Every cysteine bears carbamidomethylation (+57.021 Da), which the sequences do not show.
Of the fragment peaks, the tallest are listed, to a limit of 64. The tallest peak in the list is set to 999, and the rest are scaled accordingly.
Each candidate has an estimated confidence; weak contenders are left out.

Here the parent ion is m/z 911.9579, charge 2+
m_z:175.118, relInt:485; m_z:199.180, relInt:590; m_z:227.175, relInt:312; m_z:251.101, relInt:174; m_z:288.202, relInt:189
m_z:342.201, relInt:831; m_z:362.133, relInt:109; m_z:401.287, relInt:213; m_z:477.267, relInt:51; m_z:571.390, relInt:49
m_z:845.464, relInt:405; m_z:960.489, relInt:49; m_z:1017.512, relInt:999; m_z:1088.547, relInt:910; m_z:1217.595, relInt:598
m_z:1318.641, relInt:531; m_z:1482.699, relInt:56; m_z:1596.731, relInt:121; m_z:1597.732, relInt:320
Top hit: LLDYTEAGDNCGLLLR [99%]
Modifications: only the fixed ones; Calculated mass: 1821.8931 Da; Precursor error: +4.5 ppm; Intensity explained: 90%; Backbone bonds with an ion: 12 of 15; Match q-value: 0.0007; Stretches of unproven order: N10-C11, G12-L13
Peak assignments:
  175.118 y1
  199.180 a2
  227.175 b2
  288.202 y2
  342.201 b3
  401.287 y3
  571.390 y5
  845.464 y7
  960.489 y8
  1017.512 y9
  1088.547 y10
  1217.595 y11
  1318.641 y12
  1596.731 y14

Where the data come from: Conditions of this sample: organism: Homo sapiens; material: dental calculus (archaeological); extract: SP3 protein extraction, trypsin digest. The proteins were cleaved with trypsin. The instrument was Q Exactive.